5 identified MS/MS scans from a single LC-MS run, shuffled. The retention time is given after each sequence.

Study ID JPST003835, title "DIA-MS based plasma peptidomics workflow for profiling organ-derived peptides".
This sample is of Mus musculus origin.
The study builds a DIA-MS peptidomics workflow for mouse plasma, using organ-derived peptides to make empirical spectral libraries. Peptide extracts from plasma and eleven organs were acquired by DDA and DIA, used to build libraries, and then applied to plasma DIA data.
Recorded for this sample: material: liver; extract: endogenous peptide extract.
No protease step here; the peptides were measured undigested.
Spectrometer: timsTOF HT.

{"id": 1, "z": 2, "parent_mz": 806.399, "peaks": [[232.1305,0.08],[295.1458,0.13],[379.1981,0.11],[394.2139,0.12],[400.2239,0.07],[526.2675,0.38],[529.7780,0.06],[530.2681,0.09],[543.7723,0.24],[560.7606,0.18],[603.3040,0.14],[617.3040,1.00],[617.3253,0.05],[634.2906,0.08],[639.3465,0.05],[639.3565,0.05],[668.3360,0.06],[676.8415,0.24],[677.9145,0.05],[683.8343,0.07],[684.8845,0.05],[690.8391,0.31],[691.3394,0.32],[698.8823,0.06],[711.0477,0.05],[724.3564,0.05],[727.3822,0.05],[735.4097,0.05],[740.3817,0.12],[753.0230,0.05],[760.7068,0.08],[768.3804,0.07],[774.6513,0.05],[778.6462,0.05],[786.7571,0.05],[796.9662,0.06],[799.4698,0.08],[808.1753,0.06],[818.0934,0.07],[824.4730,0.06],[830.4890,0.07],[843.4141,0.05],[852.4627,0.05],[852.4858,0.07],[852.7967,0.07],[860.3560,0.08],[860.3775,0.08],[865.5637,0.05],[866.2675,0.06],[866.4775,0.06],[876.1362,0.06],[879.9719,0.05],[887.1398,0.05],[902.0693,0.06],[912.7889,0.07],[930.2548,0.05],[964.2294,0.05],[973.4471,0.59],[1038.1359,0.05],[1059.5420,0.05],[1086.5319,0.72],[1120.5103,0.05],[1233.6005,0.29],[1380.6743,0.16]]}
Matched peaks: {"232.1305": "y2 +VN", "379.1981": "y3 +F", "526.2675": "y4 +F", "639.3465": "y5 +I", "400.2239": "b4", "860.3560": "b8", "973.4471": "b9 +L", "1086.5319": "b10 +I", "543.7723": "b10²⁺", "1233.6005": "b11 +F", "617.3040": "b11²⁺", "1380.6743": "b12 +F", "690.8391": "b12²⁺", "740.3817": "b13²⁺ +V", "735.4097": "y6-NH3", "295.1458": "int. FF", "394.2139": "int. FFV", "691.3394": "b12²⁺+i"}
Call: SPSKESDELIFFVN
P(correct): 99%
Recorded at 41.1 min

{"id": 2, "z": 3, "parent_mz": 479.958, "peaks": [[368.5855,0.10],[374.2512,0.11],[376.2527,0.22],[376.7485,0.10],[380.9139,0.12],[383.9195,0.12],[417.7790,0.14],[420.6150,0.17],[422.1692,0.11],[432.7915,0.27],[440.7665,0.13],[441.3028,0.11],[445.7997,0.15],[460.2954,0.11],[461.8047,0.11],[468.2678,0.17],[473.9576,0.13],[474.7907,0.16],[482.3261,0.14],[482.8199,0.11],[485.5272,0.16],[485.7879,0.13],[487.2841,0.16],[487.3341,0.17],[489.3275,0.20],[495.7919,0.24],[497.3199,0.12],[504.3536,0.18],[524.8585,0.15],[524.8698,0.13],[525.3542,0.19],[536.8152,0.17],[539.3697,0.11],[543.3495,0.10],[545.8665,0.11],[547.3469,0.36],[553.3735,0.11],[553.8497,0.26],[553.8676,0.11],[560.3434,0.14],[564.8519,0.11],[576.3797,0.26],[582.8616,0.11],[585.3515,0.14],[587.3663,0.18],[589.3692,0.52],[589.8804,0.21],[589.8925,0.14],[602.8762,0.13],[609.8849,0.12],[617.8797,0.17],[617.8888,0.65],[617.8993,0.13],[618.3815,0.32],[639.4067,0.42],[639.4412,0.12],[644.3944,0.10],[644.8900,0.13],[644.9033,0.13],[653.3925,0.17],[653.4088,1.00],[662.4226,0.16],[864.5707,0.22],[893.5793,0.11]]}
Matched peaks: {"376.2527": "b7²⁺", "864.5707": "b8 +I", "432.7915": "b8²⁺", "489.3275": "b9²⁺ +I", "524.8585": "b10²⁺ +A", "589.3692": "b11²⁺ +E", "617.8888": "b12²⁺ +G", "653.4088": "b13²⁺ +A", "644.3944": "b13-H2O²⁺", "644.8900": "b13-NH3²⁺", "473.9576": "p-H2O³⁺"}
Call: APRVKAKIIAEGAN
P(correct): 99%
Recorded at 10.5 min

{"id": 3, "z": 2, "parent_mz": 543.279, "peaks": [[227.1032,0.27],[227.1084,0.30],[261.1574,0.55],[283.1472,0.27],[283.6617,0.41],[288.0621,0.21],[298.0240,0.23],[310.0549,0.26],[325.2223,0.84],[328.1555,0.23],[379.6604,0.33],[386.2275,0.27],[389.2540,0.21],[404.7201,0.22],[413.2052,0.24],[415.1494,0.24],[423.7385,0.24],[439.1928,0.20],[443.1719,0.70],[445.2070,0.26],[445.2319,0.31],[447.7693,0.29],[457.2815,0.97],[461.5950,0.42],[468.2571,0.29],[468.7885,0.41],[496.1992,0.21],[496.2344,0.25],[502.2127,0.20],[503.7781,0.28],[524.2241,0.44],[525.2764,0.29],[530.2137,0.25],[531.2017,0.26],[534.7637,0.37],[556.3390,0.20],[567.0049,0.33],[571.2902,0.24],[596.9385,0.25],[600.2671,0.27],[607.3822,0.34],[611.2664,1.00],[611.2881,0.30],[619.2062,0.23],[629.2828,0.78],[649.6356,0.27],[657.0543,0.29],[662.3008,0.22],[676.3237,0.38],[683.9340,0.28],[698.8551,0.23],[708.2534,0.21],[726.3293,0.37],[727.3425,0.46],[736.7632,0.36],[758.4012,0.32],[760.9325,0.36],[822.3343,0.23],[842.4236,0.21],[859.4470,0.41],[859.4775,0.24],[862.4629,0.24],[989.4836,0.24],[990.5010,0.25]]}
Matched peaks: {"261.1574": "y2 +KN", "457.2815": "y4 +PV", "556.3390": "y5 +V", "758.4012": "y7 +DS", "859.4470": "y8 +T", "227.1032": "b2 +PE", "328.1555": "b3 +T", "443.1719": "b4 +D", "530.2137": "b5 +S", "629.2828": "b6 +V", "726.3293": "b7 +P", "842.4236": "y8-NH3", "611.2664": "b6-H2O", "502.2127": "a5", "534.7637": "p-NH3²⁺", "325.2223": "int. PVK"}
Call: PETDSVPVKN
P(correct): 99%
Recorded at 8.9 min

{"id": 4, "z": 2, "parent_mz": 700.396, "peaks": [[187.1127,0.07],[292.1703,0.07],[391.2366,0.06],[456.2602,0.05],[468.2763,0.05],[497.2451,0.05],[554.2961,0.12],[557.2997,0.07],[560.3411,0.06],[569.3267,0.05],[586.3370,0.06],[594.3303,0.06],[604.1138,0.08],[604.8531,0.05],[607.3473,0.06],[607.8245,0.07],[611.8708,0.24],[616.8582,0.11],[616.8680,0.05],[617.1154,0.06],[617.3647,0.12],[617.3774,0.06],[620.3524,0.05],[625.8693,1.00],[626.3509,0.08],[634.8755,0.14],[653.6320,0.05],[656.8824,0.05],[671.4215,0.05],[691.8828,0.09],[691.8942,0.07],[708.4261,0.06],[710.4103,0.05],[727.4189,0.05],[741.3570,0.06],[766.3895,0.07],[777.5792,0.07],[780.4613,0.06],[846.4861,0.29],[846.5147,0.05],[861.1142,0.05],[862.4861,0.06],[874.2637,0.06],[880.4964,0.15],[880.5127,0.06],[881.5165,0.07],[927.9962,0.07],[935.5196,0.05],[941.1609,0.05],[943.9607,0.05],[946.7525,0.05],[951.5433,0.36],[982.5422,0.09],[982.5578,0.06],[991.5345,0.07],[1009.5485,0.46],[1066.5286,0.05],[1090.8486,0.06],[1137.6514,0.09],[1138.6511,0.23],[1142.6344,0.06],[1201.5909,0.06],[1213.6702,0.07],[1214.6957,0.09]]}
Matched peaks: {"391.2366": "y3 +KLM", "554.2961": "y4 +Y", "1142.6344": "y9", "1213.6702": "y10 +A", "607.3473": "y10²⁺", "656.8824": "y11²⁺ +V", "586.3370": "b6", "846.4861": "b8 +IF", "1009.5485": "b9 +Y", "1137.6514": "b10 +K", "569.3267": "b10²⁺", "625.8693": "b11²⁺ +L", "991.5345": "b9-H2O", "616.8582": "b11-H2O²⁺", "617.3647": "b11-NH3²⁺", "691.8828": "p-NH3²⁺"}
Call: SVATARIFYKLM
P(correct): 99%
Recorded at 34.9 min

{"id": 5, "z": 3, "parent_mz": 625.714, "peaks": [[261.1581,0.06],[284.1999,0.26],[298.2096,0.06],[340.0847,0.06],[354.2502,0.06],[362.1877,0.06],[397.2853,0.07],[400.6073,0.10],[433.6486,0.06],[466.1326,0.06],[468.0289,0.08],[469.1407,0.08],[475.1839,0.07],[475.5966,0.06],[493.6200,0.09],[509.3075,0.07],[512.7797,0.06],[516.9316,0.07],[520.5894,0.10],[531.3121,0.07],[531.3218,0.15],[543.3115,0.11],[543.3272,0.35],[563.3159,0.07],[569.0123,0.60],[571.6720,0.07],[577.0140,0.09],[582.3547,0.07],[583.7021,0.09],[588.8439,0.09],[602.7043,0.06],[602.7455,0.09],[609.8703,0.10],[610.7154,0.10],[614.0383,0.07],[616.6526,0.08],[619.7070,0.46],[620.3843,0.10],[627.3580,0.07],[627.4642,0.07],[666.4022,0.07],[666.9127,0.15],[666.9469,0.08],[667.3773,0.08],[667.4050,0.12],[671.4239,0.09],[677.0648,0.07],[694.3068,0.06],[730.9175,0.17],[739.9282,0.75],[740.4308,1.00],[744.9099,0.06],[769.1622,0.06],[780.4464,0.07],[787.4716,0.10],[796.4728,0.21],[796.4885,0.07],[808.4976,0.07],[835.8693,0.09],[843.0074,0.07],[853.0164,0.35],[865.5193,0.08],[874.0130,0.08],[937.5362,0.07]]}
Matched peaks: {"261.1581": "y2 +NK", "543.3272": "y5 +PGK", "671.4239": "y6 +K", "808.4976": "y7 +H", "512.7797": "y9²⁺ +ES", "563.3159": "y10²⁺ +T", "627.3580": "y11²⁺ +K", "739.9282": "y13²⁺ +PK", "796.4728": "y14²⁺ +L", "531.3218": "y14³⁺", "853.0164": "y15²⁺ +L", "569.0123": "y15³⁺", "284.1999": "b3 +AVL", "397.2853": "b4 +L", "666.9127": "b12²⁺", "730.9175": "y13-H2O²⁺", "787.4716": "y14-H2O²⁺", "619.7070": "p-H2O³⁺", "354.2502": "int. PKK", "740.4308": "y13²⁺+i"}
Call: AVLLPKKTESHKPGKNK
P(correct): 99%
Recorded at 5.6 min